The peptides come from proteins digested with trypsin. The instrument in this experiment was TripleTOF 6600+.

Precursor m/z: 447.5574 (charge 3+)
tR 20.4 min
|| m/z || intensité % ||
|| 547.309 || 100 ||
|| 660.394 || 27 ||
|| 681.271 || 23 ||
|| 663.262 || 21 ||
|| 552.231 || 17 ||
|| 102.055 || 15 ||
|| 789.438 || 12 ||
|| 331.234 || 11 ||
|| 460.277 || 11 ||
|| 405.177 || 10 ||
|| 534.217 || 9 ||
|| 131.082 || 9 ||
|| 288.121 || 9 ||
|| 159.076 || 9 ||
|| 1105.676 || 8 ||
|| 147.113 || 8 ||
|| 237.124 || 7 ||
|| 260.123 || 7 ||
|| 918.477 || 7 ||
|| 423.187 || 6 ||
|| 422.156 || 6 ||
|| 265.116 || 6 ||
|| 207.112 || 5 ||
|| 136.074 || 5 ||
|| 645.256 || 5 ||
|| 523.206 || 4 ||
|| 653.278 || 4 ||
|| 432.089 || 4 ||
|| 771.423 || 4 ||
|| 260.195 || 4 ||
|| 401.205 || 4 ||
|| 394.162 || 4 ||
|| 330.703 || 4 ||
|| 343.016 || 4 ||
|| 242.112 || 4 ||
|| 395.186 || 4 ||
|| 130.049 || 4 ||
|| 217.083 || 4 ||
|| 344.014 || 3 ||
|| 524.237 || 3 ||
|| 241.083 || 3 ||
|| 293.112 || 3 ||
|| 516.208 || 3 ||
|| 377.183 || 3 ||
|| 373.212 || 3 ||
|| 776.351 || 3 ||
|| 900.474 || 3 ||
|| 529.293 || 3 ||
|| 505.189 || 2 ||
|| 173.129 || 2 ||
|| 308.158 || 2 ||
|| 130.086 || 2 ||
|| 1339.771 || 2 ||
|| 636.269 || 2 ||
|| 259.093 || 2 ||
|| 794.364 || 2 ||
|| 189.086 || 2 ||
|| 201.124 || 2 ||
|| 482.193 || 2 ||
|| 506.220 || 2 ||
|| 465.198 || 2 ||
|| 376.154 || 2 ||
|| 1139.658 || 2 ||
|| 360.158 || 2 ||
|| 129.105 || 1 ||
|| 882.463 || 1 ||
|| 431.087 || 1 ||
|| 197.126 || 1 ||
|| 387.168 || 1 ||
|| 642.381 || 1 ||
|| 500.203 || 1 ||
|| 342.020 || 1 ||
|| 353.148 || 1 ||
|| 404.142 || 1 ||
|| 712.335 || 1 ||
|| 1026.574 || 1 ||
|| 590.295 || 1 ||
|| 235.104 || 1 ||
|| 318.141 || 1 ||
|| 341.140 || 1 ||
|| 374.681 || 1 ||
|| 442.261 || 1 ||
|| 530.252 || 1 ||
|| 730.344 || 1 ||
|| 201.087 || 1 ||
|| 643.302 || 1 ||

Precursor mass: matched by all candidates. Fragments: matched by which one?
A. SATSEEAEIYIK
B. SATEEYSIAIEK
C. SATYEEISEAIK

C, sequence SATYEEISEAIK.

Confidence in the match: 99%
Peaks accounted for:
ion	m/z
imm E	102.055
y1-NH3	130.086
a2	131.082
imm Y	136.074
y1	147.113
b2	159.076
internal-IS-CO	173.129
internal-SE-CO	189.086
internal-EA	201.087
internal-IS	201.124
internal-SE	217.083
internal-TY-CO	237.124
internal-EE-H2O	241.083
b3-H2O	242.112
internal-EE	259.093
b3	260.123
y2	260.195
internal-TY	265.116
internal-SEA	288.121
internal-YE	293.112
y6²⁺	330.703
y3	331.234
internal-TYE	394.162
internal-ISEA	401.205
internal-YEE-H2O	404.142
b4-H2O	405.177
internal-YEE	422.156
b4	423.187
y4-H2O	442.261
y4	460.277
internal-ATYE	465.198
internal-TYEE	523.206
a5	524.237
y5-H2O	529.293
b5-H2O	534.217
y5	547.309
b5	552.231
y6-H2O	642.381
a6	653.278
y6	660.394
b6-H2O	663.262
b6	681.271
y7-H2O	771.423
b7-H2O	776.351
y7	789.438
b7	794.364
y8-H2O	900.474
y8	918.477